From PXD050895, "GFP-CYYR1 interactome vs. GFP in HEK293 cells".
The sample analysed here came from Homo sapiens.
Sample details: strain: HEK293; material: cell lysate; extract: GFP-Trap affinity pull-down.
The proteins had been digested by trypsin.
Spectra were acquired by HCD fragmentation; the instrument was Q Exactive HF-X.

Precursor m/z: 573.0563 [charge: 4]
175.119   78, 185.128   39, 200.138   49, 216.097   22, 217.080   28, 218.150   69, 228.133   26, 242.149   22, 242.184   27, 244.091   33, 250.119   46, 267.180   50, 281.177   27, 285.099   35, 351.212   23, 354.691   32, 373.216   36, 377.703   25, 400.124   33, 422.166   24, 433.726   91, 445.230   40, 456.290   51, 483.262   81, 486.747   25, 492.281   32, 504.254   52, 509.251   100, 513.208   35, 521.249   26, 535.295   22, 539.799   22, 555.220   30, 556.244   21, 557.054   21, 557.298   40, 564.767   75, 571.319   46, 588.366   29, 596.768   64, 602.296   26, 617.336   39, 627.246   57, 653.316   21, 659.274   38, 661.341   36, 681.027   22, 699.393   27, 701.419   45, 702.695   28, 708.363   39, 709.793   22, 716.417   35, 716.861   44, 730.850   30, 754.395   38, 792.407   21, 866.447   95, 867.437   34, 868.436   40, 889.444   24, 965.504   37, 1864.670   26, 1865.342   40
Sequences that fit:
1) QLSDLESTVSQLRSELREAK (90%)
Mods: none
Chemical formula: C95H165N29O36
Calculated mass: 2288.1972 Da
Mass error: -0.5 ppm
Share of listed intensity explained: 11%
Cleavages seen: 5 of 19
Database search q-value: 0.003
Neutral mass: 2288.196 Da
Explained peaks: 218.15: y2 | 200.14: y2-18 | 557.30: b5 | 373.22: y6(2+) | 699.39: y12-18(2+) | 242.15: b2 | 535.30: y14(3+)